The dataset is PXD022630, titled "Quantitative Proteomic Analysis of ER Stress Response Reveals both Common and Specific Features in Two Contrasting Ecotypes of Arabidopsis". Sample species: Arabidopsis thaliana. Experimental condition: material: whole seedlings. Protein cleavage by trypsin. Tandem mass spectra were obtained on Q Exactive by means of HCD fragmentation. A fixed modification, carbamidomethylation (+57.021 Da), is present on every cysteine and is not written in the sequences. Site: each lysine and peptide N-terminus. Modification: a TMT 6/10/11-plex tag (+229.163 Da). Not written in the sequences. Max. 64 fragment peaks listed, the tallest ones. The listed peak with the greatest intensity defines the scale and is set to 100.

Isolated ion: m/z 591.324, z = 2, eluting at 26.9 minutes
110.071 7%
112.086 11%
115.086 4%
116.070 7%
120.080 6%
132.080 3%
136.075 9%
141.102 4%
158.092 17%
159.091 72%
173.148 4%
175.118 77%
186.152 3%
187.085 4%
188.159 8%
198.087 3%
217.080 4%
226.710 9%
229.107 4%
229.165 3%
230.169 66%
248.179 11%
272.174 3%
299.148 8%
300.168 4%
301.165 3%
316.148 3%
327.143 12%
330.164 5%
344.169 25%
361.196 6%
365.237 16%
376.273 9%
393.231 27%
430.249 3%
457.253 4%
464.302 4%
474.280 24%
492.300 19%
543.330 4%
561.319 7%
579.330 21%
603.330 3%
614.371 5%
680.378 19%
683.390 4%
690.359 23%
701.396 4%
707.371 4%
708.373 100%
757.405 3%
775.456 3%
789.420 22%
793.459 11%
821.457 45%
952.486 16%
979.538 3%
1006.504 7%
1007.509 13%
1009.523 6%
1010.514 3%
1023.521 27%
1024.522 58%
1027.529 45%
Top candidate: YVSELWR
Chance of being right: 0.99
Mods: only the fixed ones | Formula: C53[13C]4H85N12[15N]O14 | Explained intensity: 66% | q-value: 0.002
Peak annotations:
* 175.118 = y1
* 361.196 = y2
* 474.280 = y3
* 690.359 = y5
* 789.420 = y6
* 393.231 = b1
* 492.300 = b2
* 579.330 = b3
* 708.373 = b4
* 821.457 = b5
* 158.092 = y1-17
* 344.169 = y2-17
* 457.253 = y3-17
* 561.319 = b3-18
* 365.237 = a1
* 464.302 = a2
* 680.378 = a4
* 793.459 = a5
* 217.080 = int SE
* 272.174 = int LW-28
* 300.168 = int LW
* 316.148 = int VSE
* 330.164 = int SEL
* 112.086 = immonium R-17
* 136.075 = immonium Y
* 159.091 = immonium W
* 230.169 = intact tag